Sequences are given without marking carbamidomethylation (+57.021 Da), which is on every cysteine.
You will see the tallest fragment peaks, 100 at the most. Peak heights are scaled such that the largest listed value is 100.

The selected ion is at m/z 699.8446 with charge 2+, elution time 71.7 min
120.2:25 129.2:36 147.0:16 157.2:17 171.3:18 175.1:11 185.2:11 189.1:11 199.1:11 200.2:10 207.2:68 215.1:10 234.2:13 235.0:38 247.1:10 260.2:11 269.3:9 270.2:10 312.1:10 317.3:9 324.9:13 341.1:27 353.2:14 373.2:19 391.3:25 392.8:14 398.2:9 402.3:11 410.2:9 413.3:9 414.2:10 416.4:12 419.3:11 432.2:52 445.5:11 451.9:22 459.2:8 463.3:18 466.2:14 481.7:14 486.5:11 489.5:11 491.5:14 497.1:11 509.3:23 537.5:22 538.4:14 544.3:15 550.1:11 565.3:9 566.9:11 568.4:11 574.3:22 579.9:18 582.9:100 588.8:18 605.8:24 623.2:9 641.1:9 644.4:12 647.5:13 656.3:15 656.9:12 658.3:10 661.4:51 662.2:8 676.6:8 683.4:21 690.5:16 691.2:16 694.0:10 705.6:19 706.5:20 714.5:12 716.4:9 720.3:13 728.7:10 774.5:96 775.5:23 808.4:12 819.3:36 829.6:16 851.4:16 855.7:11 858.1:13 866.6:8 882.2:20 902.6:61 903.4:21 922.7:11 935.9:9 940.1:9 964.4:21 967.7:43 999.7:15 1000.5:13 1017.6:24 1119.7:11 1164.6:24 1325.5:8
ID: SFFDKLNDWAR
Assignment confidence: confident, 99%
Modified residues: none
Molecular formula: C65H91N17O18
Monoisotopic mass: 1397.6728 Da
Mass error: +1.3 ppm
Share of listed intensity explained: 39%
Cleavages seen: 7 of 10
Source protein: Aspartate--tRNA(Asp/Asn) ligase (aspS, B7KN33)
Species: Methylorubrum extorquens
Precursor neutral mass: 1397.675 Da
Ions assigned: {"y1": 175.1, "y3": 432.2, "y5": 661.4, "y6": 774.5, "y7": 902.6, "y7^2+": 451.9, "y8": 1017.6, "y8^2+": 509.3, "y9": 1164.6, "y9^2+": 582.9, "b2": 235.0, "b4": 497.1, "b8": 967.7, "y1-18": 157.2, "a2": 207.2, "imm. F": 120.2, "y5 isotope": 662.2, "y6 isotope": 775.5, "y7 isotope": 903.4}

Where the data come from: The sample originates from Methylorubrum extorquens PA1. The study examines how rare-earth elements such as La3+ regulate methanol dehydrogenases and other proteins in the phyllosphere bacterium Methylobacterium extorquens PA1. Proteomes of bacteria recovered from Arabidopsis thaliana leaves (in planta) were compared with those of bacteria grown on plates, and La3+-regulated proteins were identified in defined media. The sample: strain: PA1; material: bacterial cells. Protein digestion was performed with trypsin. MS2 spectra: HCD, acquired on Orbitrap Fusion. Fragment m/z values are accurate only to about 0.5.